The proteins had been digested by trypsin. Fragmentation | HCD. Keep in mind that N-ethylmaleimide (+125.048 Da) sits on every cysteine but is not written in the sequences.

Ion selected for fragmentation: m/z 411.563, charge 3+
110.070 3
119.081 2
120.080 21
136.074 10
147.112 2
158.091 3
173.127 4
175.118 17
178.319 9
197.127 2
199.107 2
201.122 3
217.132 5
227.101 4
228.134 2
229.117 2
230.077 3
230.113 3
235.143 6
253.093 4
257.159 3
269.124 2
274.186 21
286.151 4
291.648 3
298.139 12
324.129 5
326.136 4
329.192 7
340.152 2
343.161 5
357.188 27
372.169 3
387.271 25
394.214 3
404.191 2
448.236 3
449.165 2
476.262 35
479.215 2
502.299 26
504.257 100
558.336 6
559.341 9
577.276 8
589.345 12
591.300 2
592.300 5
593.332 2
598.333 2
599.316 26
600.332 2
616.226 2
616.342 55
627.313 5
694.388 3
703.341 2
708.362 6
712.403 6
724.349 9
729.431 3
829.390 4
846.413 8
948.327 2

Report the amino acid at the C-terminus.
Arginine [R].

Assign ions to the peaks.
Imm-F: 120.08
y1-NH3: 158.09
y1: 175.12
internal DL-CO: 201.12
internal IN: 228.13
internal DL: 229.12
internal ND: 230.08
y2-NH3: 257.16
b2-NH3: 269.12
y2: 274.19
b2: 286.15
a3: 329.19
internal IND: 343.16
b3: 357.19
y3: 387.27
a4: 476.26
y4: 502.30
b4: 504.26
y5-H2O: 598.33
y5-NH3: 599.32
y5: 616.34
y6-NH3: 712.40
y6: 729.43
b7-NH3: 829.39
b7: 846.41

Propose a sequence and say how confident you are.
  REAFINDLVR	0.99